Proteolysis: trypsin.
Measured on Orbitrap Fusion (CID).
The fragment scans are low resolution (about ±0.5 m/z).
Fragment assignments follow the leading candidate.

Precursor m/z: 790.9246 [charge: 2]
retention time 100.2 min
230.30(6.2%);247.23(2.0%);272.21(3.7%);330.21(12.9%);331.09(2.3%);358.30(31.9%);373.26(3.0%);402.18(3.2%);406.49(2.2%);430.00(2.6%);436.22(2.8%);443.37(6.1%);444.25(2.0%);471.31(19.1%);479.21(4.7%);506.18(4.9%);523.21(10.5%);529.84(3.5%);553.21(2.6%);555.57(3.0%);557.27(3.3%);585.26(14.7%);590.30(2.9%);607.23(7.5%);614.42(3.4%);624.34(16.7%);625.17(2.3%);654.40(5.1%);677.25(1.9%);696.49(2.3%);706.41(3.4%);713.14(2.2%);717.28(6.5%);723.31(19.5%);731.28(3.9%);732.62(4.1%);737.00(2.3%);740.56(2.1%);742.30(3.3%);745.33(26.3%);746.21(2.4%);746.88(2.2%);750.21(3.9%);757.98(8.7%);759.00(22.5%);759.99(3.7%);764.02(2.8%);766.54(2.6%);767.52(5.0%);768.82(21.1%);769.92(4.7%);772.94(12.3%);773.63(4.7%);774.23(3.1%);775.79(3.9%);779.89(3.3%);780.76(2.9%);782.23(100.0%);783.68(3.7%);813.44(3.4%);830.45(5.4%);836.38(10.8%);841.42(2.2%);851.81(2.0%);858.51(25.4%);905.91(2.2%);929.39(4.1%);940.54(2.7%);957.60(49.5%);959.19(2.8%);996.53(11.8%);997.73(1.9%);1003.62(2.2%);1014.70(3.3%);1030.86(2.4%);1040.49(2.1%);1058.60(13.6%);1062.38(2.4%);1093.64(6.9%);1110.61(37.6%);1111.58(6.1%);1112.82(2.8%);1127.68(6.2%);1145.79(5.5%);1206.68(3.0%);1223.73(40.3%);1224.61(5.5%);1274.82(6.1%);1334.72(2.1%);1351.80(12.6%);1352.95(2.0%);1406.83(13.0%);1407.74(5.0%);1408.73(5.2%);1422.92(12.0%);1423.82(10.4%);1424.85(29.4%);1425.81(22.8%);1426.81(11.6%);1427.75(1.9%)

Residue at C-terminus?
It is arginine (R).

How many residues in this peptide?
Residue count: 11.

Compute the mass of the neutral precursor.
The expression (m/z − 1.00728) × 2 evaluates to 1579.835 Da.

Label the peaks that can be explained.
436.22 [y3 +FNR] | 523.21 [y4 +S] | 624.34 [y5 +T] | 723.31 [y6 +V] | 836.38 [y7 +I] | 996.53 [y8 +C(cam)] | 1110.61 [y9 +N] | 1223.73 [y10 +L] | 358.30 [b1 +(tmt)-Q] | 471.31 [b2 +L] | 585.26 [b3 +N] | 745.33 [b4 +C(cam)] | 858.51 [b5 +I] | 957.60 [b6 +V] | 1058.60 [b7 +T] | 1145.79 [b8 +S] | 1406.83 [b10 +FN] | 272.21 [y2-NH3] | 506.18 [y4-NH3] | 607.23 [y5-NH3] | 706.41 [y6-NH3] | 1206.68 [y10-NH3] | 841.42 [b5-NH3] | 940.54 [b6-NH3] | 1127.68 [b8-H2O] | 1274.82 [b9-H2O] | 330.21 [a1] | 443.37 [a2] | 557.27 [a3] | 782.23 [p-H2O²⁺] | 625.17 [y5 iso1] | 746.21 [b4 iso1] | 1111.58 [y9 iso1] | 1224.61 [y10 iso1] | 1407.74 [b10 iso1]

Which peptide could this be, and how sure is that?
1. (tmt)-QLNC(cam)IVTSFNR [confident, 99%]

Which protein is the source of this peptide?
Aconitate hydratase, mitochondrial (PAPYR_5378, A0ABQ8UQ67), residues 445 to 455 (not unique: other genes encoding it, 1).

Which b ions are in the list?
b1, b2, b3, b4, b5, b6, b7, b8 and b10.

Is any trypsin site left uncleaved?
Missed cleavages: none.

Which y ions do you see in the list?
y3, y4, y5, y6, y7, y8, y9 and y10.